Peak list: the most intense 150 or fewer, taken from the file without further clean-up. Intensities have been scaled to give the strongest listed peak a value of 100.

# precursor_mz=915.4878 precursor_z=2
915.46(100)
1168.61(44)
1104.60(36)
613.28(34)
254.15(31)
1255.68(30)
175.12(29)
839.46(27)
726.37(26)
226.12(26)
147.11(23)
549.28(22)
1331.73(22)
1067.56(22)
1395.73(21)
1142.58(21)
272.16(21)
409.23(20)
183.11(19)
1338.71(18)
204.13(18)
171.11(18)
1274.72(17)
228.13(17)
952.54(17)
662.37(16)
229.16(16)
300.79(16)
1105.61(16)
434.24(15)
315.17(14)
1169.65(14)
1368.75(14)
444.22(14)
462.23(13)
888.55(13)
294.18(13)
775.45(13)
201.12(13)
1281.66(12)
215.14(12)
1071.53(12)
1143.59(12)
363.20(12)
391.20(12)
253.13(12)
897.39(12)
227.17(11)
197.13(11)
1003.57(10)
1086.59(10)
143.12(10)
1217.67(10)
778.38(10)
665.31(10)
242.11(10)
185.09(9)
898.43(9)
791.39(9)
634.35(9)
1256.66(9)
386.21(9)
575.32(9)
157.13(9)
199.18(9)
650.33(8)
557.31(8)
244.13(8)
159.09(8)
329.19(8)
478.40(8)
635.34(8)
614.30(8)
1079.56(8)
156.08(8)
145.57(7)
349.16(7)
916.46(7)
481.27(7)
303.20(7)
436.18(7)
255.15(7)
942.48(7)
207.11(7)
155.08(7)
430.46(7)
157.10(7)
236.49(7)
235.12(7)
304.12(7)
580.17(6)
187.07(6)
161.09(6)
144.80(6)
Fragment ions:
y1	175.12
b2-H2O	183.11
b2	201.12
internal-GGI	228.13
b3-H2O	254.15
b3-H2O 13C	255.15
b3	272.16
internal-YGGI	391.20
y3	409.23
y5-CH4SO	549.28
y5	613.28
y6-CH4SO	662.37
y6	726.37
y7-CH4SO	775.45
y7	839.46
y8	952.54
y9-CH4SO	1003.57
y9	1067.56
b11-H2O	1086.59
b11	1104.60
b11 13C	1105.61
y10	1168.61
b12	1217.67
b13-H2O	1256.66
b13	1274.72
y12	1338.71
y13	1395.73
Suggested sequence: LSAYGGITDIIIGM[Oxidation]PHR
ID confidence: 0.99
Formula: C81H132N22O24S
Explained intensity: 40%
Order not fixed by the main ion series: L1-S2, G6-I7, P15-H16

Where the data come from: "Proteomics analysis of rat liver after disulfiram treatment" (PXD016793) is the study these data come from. This one is from Rattus norvegicus. Recorded for this sample: strain: Sprague-Dawley; material: liver; treatment: disulfiram; dose: 100 mg/kg body weight; medium: standard diet; time: 12 weeks. The protease used was trypsin. The peptide ions were fragmented by HCD; the mass spectrometer was Q Exactive.